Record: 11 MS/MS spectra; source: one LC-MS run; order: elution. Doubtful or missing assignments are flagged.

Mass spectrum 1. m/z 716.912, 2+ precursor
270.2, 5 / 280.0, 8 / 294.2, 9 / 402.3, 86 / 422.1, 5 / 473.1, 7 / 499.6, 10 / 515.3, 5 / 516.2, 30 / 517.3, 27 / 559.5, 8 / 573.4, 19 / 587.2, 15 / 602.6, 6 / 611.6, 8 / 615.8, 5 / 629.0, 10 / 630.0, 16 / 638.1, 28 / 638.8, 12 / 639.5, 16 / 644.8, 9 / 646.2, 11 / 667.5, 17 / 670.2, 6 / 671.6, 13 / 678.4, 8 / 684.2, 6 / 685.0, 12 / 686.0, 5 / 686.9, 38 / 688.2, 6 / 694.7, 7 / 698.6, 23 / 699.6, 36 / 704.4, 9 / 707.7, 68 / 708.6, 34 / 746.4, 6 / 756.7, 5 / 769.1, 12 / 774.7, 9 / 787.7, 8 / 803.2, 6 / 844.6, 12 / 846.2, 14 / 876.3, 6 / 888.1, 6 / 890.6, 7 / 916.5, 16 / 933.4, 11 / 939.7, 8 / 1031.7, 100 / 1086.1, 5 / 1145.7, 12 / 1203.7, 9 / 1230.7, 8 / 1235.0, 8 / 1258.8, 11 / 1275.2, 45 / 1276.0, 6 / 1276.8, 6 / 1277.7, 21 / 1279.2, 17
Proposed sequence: [TMT6plex]-K[TMT6plex]EAEDNLR
Confidence: 70%
Alternatives: [TMT6plex]-K[TMT6plex]EAEDNIR (25%)
Fragment annotation for the leading candidate:
270.2,y2-H2O
402.3,y3
559.5,a1
573.4,b6²⁺
630.0,b7²⁺
646.2,y5
698.6,b2-H2O
699.6,b2-NH3
707.7,precursor-H2O²⁺
787.7,b3
846.2,y7
916.5,b4
1031.7,b5
1145.7,b6
1258.8,b7

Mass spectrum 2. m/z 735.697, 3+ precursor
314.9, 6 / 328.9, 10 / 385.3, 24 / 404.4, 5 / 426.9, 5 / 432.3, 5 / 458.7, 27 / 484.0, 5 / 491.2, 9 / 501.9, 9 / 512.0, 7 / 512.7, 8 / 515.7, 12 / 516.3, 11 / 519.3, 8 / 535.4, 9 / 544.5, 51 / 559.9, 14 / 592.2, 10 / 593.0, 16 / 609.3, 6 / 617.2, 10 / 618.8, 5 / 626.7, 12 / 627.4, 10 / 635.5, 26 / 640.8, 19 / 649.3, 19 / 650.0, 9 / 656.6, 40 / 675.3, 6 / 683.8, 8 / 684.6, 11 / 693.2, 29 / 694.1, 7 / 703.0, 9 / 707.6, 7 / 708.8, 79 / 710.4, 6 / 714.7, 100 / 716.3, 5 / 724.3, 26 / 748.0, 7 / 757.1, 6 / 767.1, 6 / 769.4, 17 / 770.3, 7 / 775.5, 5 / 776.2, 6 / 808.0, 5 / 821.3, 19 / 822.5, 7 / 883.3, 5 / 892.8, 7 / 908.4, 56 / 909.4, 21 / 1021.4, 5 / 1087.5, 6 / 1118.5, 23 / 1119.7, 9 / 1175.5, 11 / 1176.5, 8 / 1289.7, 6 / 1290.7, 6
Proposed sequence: [TMT6plex]-DSSHLM[Oxidation]NGPISQTTSQTR
Confidence: 99%
Alternatives: -
Chemical formula: C86[13C]4H150N27[15N]O34S; Protein match: La-related protein 4B (Larp4b, Q6A0A2); Location: 23-40; Taxon: Mus musculus
Fragment annotation:
328.9,b4²⁺
385.3,b5²⁺
458.7,b6²⁺
491.2,y4
515.7,b7²⁺
519.3,b3
544.5,b8²⁺
559.9,y10²⁺
592.2,y5
593.0,b9²⁺
640.8,b10-NH3²⁺ or b10-H2O²⁺
649.3,b10²⁺
675.3,y6-H2O
683.8,b11-H2O²⁺
693.2,y6
694.1,y6 isotope
748.0,b12-H2O²⁺
769.4,b5
770.3,b5 isotope
775.5,y14²⁺
821.3,y7
822.5,y7 isotope
908.4,y8
909.4,y8 isotope
1021.4,y9
1087.5,b8
1118.5,y10
1119.7,y10 isotope
1175.5,y11
1176.5,y11 isotope
1289.7,y12

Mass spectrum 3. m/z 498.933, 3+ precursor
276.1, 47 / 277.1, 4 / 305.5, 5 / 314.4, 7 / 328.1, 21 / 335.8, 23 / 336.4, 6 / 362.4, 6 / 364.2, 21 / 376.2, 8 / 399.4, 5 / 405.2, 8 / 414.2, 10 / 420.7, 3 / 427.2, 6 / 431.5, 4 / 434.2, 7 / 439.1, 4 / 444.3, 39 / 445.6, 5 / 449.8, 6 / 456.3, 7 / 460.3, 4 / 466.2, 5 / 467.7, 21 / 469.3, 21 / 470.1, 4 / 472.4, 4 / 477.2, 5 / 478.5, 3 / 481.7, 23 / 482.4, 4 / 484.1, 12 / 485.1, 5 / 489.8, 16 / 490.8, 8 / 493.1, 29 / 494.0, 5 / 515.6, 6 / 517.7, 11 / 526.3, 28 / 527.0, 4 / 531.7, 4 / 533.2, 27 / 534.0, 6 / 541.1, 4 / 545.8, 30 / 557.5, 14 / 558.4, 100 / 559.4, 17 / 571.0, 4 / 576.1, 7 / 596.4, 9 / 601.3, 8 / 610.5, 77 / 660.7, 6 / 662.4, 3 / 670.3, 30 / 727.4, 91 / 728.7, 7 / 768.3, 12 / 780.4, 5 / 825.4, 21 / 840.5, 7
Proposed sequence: [TMT6plex]-VDNPLGHQETR
Confidence: 99%
Alternatives: -
Chemical formula: C60[13C]4H104N19[15N]O21; Protein match: Proline and serine-rich protein 3 (Proser3, Q7TSA6); Location: 5-15; Taxon: Mus musculus
Fragment annotation:
276.1,y2
335.8,y5²⁺
364.2,y6²⁺
405.2,y3
420.7,y7²⁺
444.3,b2
469.3,y8²⁺
481.7,b7²⁺
493.1,precursor-H2O³⁺
526.3,y9²⁺
533.2,y4
534.0,y4 isotope
545.8,b8²⁺
558.4,b3
559.4,b3 isotope
610.5,b9²⁺
670.3,y5
727.4,y6
768.3,b5
825.4,b6
840.5,y7

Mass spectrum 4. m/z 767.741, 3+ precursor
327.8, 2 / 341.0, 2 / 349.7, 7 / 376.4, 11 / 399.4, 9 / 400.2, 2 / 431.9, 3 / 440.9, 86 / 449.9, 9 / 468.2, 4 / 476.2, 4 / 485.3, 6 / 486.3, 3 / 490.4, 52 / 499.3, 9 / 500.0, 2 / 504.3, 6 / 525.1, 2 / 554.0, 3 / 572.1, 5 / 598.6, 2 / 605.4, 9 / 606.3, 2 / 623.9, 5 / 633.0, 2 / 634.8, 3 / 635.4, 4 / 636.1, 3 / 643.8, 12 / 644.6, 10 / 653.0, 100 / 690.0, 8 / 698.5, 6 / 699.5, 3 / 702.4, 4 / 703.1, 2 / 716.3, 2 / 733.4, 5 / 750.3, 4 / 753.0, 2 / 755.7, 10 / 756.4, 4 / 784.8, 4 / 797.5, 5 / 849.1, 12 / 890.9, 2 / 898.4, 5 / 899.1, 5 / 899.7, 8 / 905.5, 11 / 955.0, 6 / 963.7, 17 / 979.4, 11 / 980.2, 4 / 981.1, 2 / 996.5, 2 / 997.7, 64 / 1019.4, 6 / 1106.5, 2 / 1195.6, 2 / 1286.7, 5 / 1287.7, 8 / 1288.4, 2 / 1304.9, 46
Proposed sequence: [TMT6plex]-THTEVTVPTSNGDQTQK[TMT6plex]
Confidence: 99%
Alternatives: -
Chemical formula: C91[13C]8H163N25[15N]2O35; Protein match: Protein 4.1 (Epb41, P48193); Location: 613-629; Taxon: Mus musculus
Fragment annotation:
349.7,b4²⁺
376.4,y1
399.4,b5²⁺
449.9,b6²⁺
468.2,b2
490.4,b7-H2O²⁺
499.3,b7²⁺
504.3,y2
554.0,y8²⁺
605.4,y3
606.3,y3 isotope
643.8,y10-H2O²⁺
653.0,y10²⁺
698.5,b4
699.5,b4 isotope
702.4,y11²⁺
733.4,y4
797.5,b5
849.1,b14²⁺
898.4,b6
899.7,b15²⁺
905.5,y6
963.7,b16²⁺
979.4,b7-H2O
997.7,b7
1106.5,y8
1286.7,y10-H2O
1304.9,y10

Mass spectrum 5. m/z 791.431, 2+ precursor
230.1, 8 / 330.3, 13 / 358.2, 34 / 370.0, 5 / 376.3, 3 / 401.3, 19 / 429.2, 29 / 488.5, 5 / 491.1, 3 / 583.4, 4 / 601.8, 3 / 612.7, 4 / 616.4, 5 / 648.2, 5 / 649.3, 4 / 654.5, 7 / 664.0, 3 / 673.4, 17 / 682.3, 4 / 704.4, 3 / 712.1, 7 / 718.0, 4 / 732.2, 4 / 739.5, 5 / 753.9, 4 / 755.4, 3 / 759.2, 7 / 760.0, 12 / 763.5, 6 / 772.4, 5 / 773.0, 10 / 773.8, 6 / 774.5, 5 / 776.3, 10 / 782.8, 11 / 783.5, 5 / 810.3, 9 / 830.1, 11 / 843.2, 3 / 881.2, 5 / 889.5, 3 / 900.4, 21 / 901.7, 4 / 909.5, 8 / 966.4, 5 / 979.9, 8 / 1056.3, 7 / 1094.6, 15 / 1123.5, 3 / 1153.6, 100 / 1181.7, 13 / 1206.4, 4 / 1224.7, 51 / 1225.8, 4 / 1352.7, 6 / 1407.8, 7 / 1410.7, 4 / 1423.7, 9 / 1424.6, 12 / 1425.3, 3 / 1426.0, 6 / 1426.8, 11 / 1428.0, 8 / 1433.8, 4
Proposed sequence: [TMT6plex]-QAPGVGAVGGASPER
Confidence: 99%
Alternatives: -
Chemical formula: C64[13C]4H113N20[15N]O22; Protein match: OTU domain-containing protein 5 (Otud5, Q3U2S4); Location: 154-168; Taxon: Mus musculus
Fragment annotation:
330.3,a1
358.2,b1
401.3,y3 or a2
429.2,b2
583.4,b4
616.4,y6
654.5,a5
673.4,y7
682.3,b5
739.5,b6
755.4,y8-NH3
772.4,y8
810.3,b7
900.4,y10
909.5,b8
966.4,b9
1094.6,b11
1153.6,y13
1181.7,b12
1224.7,y14
1225.8,y14 isotope
1407.8,b14

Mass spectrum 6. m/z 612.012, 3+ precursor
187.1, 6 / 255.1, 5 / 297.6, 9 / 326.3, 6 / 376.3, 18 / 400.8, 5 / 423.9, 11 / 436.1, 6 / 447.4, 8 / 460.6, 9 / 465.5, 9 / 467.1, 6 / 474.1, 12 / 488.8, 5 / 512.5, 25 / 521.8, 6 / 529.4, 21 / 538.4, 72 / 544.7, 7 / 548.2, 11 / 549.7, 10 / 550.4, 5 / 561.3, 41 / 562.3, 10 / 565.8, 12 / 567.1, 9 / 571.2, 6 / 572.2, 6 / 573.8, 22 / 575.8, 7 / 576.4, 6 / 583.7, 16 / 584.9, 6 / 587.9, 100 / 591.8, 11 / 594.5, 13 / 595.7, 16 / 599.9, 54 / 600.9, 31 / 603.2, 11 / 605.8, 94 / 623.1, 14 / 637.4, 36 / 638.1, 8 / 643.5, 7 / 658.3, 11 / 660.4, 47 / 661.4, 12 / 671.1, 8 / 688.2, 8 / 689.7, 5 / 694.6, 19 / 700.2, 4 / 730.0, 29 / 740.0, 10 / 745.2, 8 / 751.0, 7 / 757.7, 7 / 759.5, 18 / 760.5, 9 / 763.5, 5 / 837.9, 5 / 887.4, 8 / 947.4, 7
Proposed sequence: [TMT6plex]-SFSAHSTQVVNAK[TMT6plex]
Confidence: 99%
Alternatives: -
Chemical formula: C75[13C]8H134N20[15N]2O24; Protein match: Coiled-coil domain containing 28A (Ccdc28a, Q8CEI3); Location: 13-25; Taxon: Mus musculus
Fragment annotation:
376.3,y1
423.9,b6²⁺
447.4,y2
529.4,b8-H2O²⁺ or y8-H2O²⁺
538.4,y8²⁺ or b8²⁺
561.3,y3
562.3,y3 isotope
587.9,b9²⁺
637.4,b10²⁺
643.5,y4-NH3
660.4,y4
661.4,y4 isotope
694.6,b11²⁺
730.0,b12²⁺
947.4,b7

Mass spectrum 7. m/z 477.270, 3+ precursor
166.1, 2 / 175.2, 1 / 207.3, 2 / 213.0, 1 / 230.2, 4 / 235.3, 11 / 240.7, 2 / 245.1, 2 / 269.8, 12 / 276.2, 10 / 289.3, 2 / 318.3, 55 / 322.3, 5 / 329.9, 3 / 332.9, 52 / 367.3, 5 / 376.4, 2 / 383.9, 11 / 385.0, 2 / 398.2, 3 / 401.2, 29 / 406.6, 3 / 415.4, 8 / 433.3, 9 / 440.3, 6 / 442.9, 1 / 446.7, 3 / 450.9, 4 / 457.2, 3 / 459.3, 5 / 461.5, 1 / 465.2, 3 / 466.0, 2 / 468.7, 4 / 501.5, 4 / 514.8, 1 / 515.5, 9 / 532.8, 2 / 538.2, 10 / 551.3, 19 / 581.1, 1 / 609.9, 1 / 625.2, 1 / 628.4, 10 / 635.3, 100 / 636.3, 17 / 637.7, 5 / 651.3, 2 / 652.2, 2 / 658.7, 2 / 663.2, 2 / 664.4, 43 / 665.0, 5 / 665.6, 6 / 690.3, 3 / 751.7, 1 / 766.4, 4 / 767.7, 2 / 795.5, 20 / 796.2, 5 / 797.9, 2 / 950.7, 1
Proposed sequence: [TMT6plex]-HLALMPHPER
Confidence: 99%
Alternatives: -
Chemical formula: C61[13C]4H105N18[15N]O15S; Protein match: Phosphoribosylformylglycinamidine synthase (Pfas, Q5SUR0); Location: 1290-1299; Taxon: Mus musculus
Fragment annotation:
269.8,y4²⁺
276.2,b3²⁺
318.3,y5²⁺
332.9,b4²⁺
367.3,b1
383.9,y6²⁺
398.2,b5²⁺
401.2,y3
440.3,y7²⁺
446.7,b6²⁺
515.5,b7²⁺
538.2,y4
551.3,b3
628.4,b9²⁺
635.3,y5
636.3,y5 isotope
664.4,b4
766.4,y6
795.5,b5

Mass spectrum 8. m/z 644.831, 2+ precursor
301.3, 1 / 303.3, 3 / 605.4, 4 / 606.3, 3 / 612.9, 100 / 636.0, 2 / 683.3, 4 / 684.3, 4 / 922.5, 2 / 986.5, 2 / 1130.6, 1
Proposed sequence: [TMT6plex]-VM[Oxidation]FSFEAGR
Confidence: 60%
Alternatives: -
Fragment annotation:
301.3,a1
303.3,y3
605.4,b3-H2O
986.5,b6

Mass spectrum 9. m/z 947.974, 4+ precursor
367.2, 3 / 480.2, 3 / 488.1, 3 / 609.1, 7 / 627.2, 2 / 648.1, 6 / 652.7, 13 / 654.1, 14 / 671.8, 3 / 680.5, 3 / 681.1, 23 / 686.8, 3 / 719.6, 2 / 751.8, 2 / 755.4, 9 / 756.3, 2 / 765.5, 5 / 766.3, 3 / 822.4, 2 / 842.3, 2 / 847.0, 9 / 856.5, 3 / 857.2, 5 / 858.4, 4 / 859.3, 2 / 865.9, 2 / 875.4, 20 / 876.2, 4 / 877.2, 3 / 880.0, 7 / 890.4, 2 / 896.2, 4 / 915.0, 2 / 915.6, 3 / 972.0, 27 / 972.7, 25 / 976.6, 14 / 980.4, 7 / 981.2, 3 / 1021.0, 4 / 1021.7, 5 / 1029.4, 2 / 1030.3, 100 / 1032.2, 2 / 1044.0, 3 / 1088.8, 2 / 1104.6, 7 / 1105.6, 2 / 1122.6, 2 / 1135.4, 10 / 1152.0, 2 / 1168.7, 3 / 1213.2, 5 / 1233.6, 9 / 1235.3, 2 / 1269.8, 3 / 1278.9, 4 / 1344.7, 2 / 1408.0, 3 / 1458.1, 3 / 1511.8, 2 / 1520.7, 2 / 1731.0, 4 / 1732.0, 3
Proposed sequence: [TMT6plex]-K[TMT6plex]SSVDIQSPEGGDNSVPLSSIEQTPNEESSNV
Confidence: 90%
Alternatives: -
Chemical formula: C152[13C]8H260N40[15N]2O63; Protein match: Glycophorin-A (Gypa, P14220); Location: 137-168; Taxon: Mus musculus
Fragment annotation:
609.1,b7²⁺
652.7,b8²⁺
765.5,b10²⁺
875.4,y8
876.2,y8 isotope
976.6,y9
1030.3,b16²⁺
1088.8,b6
1104.6,y10
1105.6,y10 isotope
1135.4,b18²⁺
1213.2,b20-H2O²⁺
1233.6,y11
1269.8,b21-H2O²⁺
1278.9,b21²⁺
1458.1,b24²⁺
1520.7,y14

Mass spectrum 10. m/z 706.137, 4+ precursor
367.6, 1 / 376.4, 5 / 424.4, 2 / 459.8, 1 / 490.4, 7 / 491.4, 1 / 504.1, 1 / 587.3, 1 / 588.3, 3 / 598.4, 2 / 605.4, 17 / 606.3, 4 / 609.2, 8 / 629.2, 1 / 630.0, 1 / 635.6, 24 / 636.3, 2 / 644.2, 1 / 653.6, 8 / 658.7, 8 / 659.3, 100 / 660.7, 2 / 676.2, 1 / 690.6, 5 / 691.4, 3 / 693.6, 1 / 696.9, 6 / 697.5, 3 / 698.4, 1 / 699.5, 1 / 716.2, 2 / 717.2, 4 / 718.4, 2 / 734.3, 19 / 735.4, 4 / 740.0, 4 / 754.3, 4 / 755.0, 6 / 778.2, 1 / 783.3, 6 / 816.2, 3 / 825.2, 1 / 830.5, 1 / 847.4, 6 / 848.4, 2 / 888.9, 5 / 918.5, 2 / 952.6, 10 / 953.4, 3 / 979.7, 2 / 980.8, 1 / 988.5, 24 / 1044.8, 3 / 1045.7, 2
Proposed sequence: [TMT6plex]-AGILDLGHPIYQGPNQALEDNK[TMT6plex]
Confidence: 99%
Alternatives: -
Chemical formula: C120[13C]8H203N31[15N]2O38; Protein match: 2'-5'-oligoadenylate synthase 3 (Oas3, Q8VI93); Location: 346-367; Taxon: Mus musculus
Fragment annotation:
376.4,y1
424.4,y5²⁺
490.4,y2
491.4,y2 isotope
588.3,y3-NH3
605.4,y3
606.3,y3 isotope
609.2,b10²⁺
659.3,b17³⁺
690.6,b11²⁺
734.3,y4
735.4,y4 isotope
847.4,y5
848.4,y5 isotope
918.5,y6
952.6,b16²⁺
988.5,b17²⁺ or b8-H2O
1044.8,b18²⁺

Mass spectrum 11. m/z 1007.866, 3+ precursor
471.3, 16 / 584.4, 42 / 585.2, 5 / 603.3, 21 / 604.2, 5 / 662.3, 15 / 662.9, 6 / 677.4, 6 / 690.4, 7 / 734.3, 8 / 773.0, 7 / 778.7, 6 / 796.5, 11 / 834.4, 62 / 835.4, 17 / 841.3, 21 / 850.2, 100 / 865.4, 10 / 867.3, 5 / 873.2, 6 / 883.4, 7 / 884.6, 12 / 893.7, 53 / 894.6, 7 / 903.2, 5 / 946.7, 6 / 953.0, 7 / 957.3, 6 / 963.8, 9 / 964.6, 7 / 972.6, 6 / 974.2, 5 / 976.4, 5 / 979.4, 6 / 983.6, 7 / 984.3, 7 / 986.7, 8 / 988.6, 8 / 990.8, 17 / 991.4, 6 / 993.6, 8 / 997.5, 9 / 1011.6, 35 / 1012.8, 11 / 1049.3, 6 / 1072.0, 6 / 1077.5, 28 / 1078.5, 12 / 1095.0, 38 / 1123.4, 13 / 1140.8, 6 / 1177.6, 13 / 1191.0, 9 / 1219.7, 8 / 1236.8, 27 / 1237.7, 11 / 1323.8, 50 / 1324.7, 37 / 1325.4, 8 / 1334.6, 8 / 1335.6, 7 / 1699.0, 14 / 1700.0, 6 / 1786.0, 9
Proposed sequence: [TMT6plex]-IQIPDSQPQSPGPLGSLSGVGSSGGLSNR
Confidence: 99%
Alternatives: -
Chemical formula: C125[13C]4H214N37[15N]O45; Protein match: WD repeat-containing protein 81 (Wdr81, Q5ND34); Location: 1561-1589; Taxon: Mus musculus
Fragment annotation:
471.3,b2
584.4,b3
603.3,y6
604.2,y6 isotope
690.4,y7
773.0,y17²⁺
796.5,b5
834.4,y9
835.4,y9 isotope
841.3,y19-H2O²⁺ or y19-NH3²⁺
850.2,y19²⁺
873.2,b15²⁺
883.4,b6
884.6,y20-H2O²⁺
893.7,y20²⁺
972.6,y11-H2O
983.6,a7
990.8,y11
993.6,b7-H2O
997.5,y22-NH3²⁺ or y22-H2O²⁺
1011.6,b7
1077.5,y12
1078.5,y12 isotope
1095.0,b20²⁺
1123.4,b21²⁺
1236.8,b9
1237.7,b9 isotope
1323.8,b10 or b26²⁺
1334.6,y15
1335.6,y15 isotope
1699.0,y19
1700.0,y19 isotope
1786.0,y20

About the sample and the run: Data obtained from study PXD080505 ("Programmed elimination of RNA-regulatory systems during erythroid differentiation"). Organisms in this study: Homo sapiens and Mus musculus. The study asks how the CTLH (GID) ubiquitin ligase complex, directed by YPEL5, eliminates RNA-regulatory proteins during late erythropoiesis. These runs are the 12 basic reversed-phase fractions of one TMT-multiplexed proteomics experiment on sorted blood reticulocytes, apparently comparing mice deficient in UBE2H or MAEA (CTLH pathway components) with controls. Recorded for this sample: material: sorted blood reticulocytes; method: TMT multiplexed, SPS-MS3 with FAIMS; fraction: BPRP fraction 10. The enzyme used for digestion was trypsin. Frag. method: CID. The fragment scans are low resolution (about ±0.5 m/z).